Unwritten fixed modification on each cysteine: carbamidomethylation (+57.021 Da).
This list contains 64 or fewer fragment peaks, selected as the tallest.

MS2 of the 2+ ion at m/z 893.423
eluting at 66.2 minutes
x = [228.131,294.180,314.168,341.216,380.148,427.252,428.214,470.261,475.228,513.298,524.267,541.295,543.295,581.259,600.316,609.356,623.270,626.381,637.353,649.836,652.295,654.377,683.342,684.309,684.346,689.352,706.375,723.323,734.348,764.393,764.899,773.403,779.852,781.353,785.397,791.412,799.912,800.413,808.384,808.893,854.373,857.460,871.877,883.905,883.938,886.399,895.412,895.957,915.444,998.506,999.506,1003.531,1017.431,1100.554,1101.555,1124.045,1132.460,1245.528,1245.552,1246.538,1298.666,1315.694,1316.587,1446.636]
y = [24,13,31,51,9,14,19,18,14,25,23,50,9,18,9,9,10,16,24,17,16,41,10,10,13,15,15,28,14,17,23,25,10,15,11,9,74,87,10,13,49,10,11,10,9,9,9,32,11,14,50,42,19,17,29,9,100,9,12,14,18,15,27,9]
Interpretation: LNLEAIN(deam)YMAADGDFK [firm, 99%]
Modifications: deamidation on N7
Molecular formula: C79H120N18O27S
Calculated mass: 1784.8291 Da
Matched intensity: 46%
Protein's organism: Homo sapiens
Neutral mass: 1784.831 Da
Stretches of unproven order: L1-N2, D12-D14, F15-K16
Peak assignments: 228.131 = b2, 294.180 = y2, 314.168 = internal-LEA, 341.216 = b3, 427.252 = internal-LEAI, 428.214 = internal-NLEA, 470.261 = b4, 513.298 = a5, 524.267 = b5-NH3, 541.295 = b5, 581.259 = y5, 623.270 = y11++, 626.381 = a6, 637.353 = b6-NH3, 652.295 = y6, 654.377 = b6, 723.323 = y7, 779.852 = y14++, 854.373 = y8, 915.444 = b8-NH3, 1017.431 = y9, 1132.460 = y10, 1245.552 = y11, 1316.587 = y12

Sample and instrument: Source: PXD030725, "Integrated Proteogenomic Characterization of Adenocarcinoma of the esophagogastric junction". This one is from Homo sapiens. Recorded for this sample: material: esophagogastric junction tissue. Cleavage enzyme: trypsin. The mass spectrometer used for acquisition was autoflex.